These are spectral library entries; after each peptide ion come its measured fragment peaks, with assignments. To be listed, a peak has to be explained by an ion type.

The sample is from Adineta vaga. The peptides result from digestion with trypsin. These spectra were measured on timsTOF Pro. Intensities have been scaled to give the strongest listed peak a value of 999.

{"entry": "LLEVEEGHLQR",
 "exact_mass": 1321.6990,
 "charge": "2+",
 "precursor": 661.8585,
 "peakList": {"227.176": [137, "b2"], "243.136": [82, "int(LE)"], "303.177": [97, "y2"], "356.219": [324, "b3"], "358.161": [45, "int(EVE)"], "370.198": [41, "y6^2"], "416.263": [202, "y3"], "434.719": [54, "y7^2"], "453.174": [46, "int(EEGH)"], "455.289": [70, "b4"], "484.254": [202, "y8^2"], "539.768": [200, "y9-18^2"], "548.774": [300, "y9^2"], "553.320": [226, "y4"], "584.330": [49, "b5"], "593.317": [50, "y5-17"], "596.308": [43, "y10-18^2"], "605.317": [259, "y10^2"], "610.344": [642, "y5"], "652.854": [54, "precursor-18^2"], "721.373": [52, "y6-18"], "722.361": [50, "y6-17"], "739.385": [691, "y6"], "850.421": [95, "y7-18"], "851.408": [92, "y7-17"], "868.429": [999, "y7"], "879.461": [41, "a8"], "907.457": [62, "b8"], "967.497": [680, "y8"], "1078.527": [123, "y9-18"], "1096.540": [696, "y9"], "1209.621": [68, "y10"]}}
Estimated probability: 0.99

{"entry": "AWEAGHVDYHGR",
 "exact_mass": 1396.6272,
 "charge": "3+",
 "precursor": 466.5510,
 "peakList": {"258.125": [94, "b2"], "266.125": [65, "int(AGH)"], "316.131": [47, "int(WE)"], "369.202": [75, "y3"], "395.169": [62, "int(EAGH)"], "409.181": [67, "int(GHVD)"], "442.214": [279, "y7^2"], "506.241": [101, "y9^2"], "515.236": [81, "y4-17"], "532.264": [365, "y4"], "561.761": [175, "y10-18^2"], "570.761": [233, "y10^2"], "629.285": [62, "y5-18"], "630.268": [55, "y5-17"], "647.291": [999, "y5"], "663.808": [68, "y11^2"], "746.356": [608, "y6"], "883.405": [45, "y7"], "1011.478": [52, "y9"]}}
Estimated probability: 0.99

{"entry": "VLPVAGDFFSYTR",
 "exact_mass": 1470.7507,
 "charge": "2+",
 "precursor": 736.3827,
 "peakList": {"268.166": [72, "int(PVA)"], "276.169": [24, "y2"], "310.214": [19, "b3"], "325.188": [21, "int(PVAG)"], "381.252": [17, "int(LPVA)"], "439.230": [18, "y3"], "440.214": [85, "int(PVAGD)"], "526.261": [107, "y4"], "587.282": [36, "int(PVAGDF)"], "621.300": [33, "y11-18^2"], "630.308": [999, "y11^2"], "673.331": [171, "y5"], "686.854": [131, "y12^2"], "820.398": [185, "y6"], "935.426": [81, "y7"], "992.443": [321, "y8"], "1063.485": [563, "y9"], "1162.550": [140, "y10"], "1259.606": [172, "y11"]}}
Estimated probability: 0.99

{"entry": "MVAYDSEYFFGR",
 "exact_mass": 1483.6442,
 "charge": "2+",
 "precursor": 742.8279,
 "peakList": {"526.278": [201, "y4"], "689.339": [262, "y5"], "733.824": [280, "precursor-18^2"], "734.316": [364, "precursor-17^2"], "818.390": [185, "y6"], "905.419": [553, "y7"], "1020.438": [999, "y8"], "1183.506": [254, "y9"], "1254.541": [801, "y10"]}}
Estimated probability: 0.99

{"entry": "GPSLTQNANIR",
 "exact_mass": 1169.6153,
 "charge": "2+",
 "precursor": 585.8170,
 "peakList": {"224.104": [35, "b3-18"], "242.114": [41, "b3"], "288.202": [44, "y2"], "327.201": [86, "a4"], "355.201": [75, "b4"], "400.208": [32, "y7-17^2"], "402.243": [37, "y3"], "438.237": [47, "b5-18"], "456.247": [79, "b5"], "473.285": [113, "y4"], "557.309": [87, "y10^2"], "576.815": [36, "precursor-18^2"], "577.306": [115, "precursor-17^2"], "698.356": [113, "b7"], "715.385": [694, "y6"], "798.425": [64, "y7-18"], "799.415": [128, "y7-17"], "816.432": [999, "y7"], "929.512": [302, "y8"], "998.548": [67, "y9-18"], "999.533": [76, "y9-17"], "1016.549": [373, "y9"]}}
Estimated probability: 0.99